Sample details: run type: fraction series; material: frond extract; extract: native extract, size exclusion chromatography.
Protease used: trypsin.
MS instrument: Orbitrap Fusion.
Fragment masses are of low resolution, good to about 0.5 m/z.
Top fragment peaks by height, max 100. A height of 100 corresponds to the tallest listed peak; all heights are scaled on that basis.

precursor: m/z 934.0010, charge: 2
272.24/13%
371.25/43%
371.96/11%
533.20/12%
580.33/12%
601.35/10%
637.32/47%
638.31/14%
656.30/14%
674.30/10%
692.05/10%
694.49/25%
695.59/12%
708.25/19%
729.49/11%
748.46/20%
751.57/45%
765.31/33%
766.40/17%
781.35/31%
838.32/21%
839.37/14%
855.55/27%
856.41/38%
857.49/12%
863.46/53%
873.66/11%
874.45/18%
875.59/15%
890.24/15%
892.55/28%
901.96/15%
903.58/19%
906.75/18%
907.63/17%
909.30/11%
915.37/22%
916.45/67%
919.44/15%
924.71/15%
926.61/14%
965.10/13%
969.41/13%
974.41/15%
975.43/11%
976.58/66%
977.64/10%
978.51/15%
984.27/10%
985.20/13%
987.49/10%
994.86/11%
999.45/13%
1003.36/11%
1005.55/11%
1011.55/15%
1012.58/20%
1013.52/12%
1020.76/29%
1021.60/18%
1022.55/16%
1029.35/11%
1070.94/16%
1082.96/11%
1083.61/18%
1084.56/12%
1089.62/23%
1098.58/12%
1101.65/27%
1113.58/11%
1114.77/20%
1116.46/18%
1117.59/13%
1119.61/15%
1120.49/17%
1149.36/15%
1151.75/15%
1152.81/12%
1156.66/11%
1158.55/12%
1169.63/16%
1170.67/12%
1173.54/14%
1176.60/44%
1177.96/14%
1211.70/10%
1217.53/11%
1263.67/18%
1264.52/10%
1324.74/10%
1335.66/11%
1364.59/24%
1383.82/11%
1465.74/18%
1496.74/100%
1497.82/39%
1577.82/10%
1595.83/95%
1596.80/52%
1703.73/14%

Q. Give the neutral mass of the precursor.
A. The calculation (m/z − 1.00728) × 2 returns 1865.987 Da.

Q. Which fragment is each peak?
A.
m/z 272.24: y2 +PR
m/z 371.25: y3 +V
m/z 694.49: y6 +PLL
m/z 751.57: y7 +G
m/z 1012.58: y10 +SSS
m/z 1083.61: y11 +A
m/z 1211.70: y12 +Q
m/z 1324.74: y13 +L
m/z 656.30: b7
m/z 855.55: b9 +QA
m/z 1116.46: b12 +SSS
m/z 1173.54: b13 +G
m/z 1383.82: b15 +PL
m/z 1496.74: b16 +L
m/z 1595.83: b17 +V
m/z 1011.55: b11-H2O
m/z 1098.58: b12-H2O
m/z 1577.82: b17-H2O
m/z 695.59: y6 isotope
m/z 1013.52: y10 isotope
m/z 1084.56: y11 isotope
m/z 1117.59: b12 isotope
m/z 1497.82: b16 isotope
m/z 1596.80: b17 isotope

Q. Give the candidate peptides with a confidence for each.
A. GADVAELQASSSGPLLVPR (confidence 0.99)

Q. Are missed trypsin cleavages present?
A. It has none.

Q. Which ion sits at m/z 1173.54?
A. Assignment for m/z 1173.54: b13, i.e. the first 13 residues (GADVAELQASSSG), charge 1+.